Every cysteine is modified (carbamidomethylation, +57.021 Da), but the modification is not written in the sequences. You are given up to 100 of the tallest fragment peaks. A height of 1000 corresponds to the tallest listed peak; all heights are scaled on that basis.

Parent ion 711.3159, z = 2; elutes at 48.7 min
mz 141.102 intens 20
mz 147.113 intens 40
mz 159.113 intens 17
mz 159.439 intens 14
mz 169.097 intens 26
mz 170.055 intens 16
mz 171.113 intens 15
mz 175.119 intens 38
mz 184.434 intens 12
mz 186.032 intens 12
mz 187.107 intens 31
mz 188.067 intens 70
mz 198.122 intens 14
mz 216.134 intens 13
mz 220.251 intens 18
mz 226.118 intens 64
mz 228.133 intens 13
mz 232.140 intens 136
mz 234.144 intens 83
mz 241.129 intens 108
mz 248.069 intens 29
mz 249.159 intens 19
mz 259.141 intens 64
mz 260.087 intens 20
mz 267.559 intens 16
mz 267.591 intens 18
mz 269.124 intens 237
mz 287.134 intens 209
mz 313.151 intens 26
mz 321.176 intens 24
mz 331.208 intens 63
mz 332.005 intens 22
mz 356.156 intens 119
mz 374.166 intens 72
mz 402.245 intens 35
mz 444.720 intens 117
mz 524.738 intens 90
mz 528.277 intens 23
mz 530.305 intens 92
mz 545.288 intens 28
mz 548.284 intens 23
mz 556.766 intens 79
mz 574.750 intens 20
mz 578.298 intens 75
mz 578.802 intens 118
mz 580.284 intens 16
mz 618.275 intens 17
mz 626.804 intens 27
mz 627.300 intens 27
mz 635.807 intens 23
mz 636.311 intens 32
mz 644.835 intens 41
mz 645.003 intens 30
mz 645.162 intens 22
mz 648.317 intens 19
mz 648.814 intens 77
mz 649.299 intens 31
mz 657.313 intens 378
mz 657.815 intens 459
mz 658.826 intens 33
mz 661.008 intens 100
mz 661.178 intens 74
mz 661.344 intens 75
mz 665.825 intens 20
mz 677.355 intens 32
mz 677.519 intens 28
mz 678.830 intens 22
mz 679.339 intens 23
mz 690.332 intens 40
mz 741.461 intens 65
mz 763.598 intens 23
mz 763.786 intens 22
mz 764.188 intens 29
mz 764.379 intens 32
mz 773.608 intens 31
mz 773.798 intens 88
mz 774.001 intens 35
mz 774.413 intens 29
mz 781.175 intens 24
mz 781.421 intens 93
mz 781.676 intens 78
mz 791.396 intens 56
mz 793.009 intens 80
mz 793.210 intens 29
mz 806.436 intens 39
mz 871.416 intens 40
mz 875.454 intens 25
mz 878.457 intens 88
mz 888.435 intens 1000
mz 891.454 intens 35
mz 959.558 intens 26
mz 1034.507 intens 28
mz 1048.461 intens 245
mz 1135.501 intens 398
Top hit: [Carbamyl]-GSVSCPTCQAVGR
Chance of being right: 99%
Formula: C54H92N20O21S2
Calculated mass: 1420.6187 Da
Error: -1.0 ppm
Explained intensity: 48%
From protein: Zinc finger protein 512 (ZNF512, Q96ME7)
Organism: Homo sapiens
Precursor neutral mass: 1420.617 Da
Peak labels:
159.113 internal-SV-CO
169.097 internal-SV-H2O
170.055 b2-H2O
171.113 internal-AV
175.119 y1
187.107 internal-SV
188.067 b2
228.133 internal-AVG
232.140 y2
248.069 internal-SC
259.141 a3
269.124 b3-H2O
287.134 b3
331.208 y3
356.156 b4-H2O
374.166 b4
402.245 y4
444.720 y8^2+
524.738 y9^2+
530.305 y5
690.332 y6
871.416 y8-NH3
888.435 y8
1048.461 y9
1135.501 y10

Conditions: Biological source: Homo sapiens. Recorded for this sample: strain: NB4; material: cells; medium: RPMI-1640; method: label-free nanoLC-MS/MS, Q Exactive, Top10 HCD. Digest: trypsin. Note that fragmentation was by HCD.